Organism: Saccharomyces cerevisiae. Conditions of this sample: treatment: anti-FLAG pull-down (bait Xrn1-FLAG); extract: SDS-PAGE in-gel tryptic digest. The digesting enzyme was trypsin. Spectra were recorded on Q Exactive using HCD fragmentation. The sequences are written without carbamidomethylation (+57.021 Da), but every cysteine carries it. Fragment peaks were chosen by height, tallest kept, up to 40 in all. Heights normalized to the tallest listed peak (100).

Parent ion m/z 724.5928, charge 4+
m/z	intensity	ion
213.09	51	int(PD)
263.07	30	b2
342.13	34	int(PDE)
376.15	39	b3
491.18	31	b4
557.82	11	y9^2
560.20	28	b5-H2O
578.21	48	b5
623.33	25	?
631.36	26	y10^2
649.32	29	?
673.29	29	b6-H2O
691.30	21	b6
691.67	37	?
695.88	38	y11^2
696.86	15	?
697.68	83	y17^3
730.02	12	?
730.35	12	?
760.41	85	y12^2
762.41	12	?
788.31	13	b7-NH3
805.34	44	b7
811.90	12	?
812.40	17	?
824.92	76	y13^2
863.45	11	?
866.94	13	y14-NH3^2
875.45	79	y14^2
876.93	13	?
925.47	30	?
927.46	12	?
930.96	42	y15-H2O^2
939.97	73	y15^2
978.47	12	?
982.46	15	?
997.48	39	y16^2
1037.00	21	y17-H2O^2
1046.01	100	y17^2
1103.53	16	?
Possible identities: {"M[+15.9949]DLDSINPDETEEEFQNRVNSIRK": "99%"}
PTMs: oxidation on M1
Chemical formula: C119H191N35O47S
Theoretical neutral mass: 2894.3352 Da
Precursor mass error: +2.4 ppm
Explained intensity: 79%
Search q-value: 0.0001
Protein match: 5'-3' exoribonuclease 1 (XRN1, P22147)
Position in protein: 457-480
Observed mass: 2894.342 Da
Order not shown by the fragments: M1-D2, Q16-K24